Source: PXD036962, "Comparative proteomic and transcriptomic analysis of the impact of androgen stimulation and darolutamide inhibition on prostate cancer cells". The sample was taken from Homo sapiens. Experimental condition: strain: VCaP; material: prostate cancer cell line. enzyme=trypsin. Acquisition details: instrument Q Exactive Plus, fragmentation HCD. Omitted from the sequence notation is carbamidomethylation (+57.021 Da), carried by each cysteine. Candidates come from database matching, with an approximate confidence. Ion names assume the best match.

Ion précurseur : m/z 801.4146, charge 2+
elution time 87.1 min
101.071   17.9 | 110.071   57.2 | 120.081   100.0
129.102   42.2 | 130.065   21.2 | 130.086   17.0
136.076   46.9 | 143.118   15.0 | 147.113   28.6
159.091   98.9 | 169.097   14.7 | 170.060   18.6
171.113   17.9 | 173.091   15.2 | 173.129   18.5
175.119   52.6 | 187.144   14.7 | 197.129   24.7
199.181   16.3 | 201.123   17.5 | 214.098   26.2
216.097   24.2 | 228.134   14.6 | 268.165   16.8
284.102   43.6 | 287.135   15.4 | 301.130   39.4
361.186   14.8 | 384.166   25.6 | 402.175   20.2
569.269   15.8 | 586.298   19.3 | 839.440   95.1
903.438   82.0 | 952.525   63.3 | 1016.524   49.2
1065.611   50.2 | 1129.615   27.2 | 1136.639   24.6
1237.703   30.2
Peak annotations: 120.081 = imm(F), 136.076 = imm(Y), 143.118 = IG-CO internal, 159.091 = imm(W), 171.113 = IG internal, 173.091 = TA internal, 175.119 = y(1)+, 216.097 = NT internal, 284.102 = b(2)-NH3+, 287.135 = NTA internal, 301.130 = b(2)+, 384.166 = b(3)-H2O+, 402.175 = b(3)+, 569.269 = b(5)-NH3+, 586.298 = b(5)+, 839.440 = y(7)-CH4SO+, 903.438 = y(7)+, 952.525 = y(8)-CH4SO+, 1016.524 = b(9)+, 1065.611 = y(9)-CH4SO+, 1129.615 = y(9)+, 1136.639 = y(10)-CH4SO+
Candidates, best first:
1. WNTALIGLM(+15.99)TYFR - firm
Molecular formula: C75H112N18O19S
Mass error: +4.7 ppm
Intensity explained: 70%
Backbone bonds with an ion: 7 of 12
Source protein: Pre-mRNA-processing-splicing factor 8 (PRPF8, Q6P2Q9)
Location: 1263-1275
Species: Homo sapiens
Precursor neutral mass: 1600.815 Da
Order not shown by the fragments: W1-N2, G7-M9, T10-F12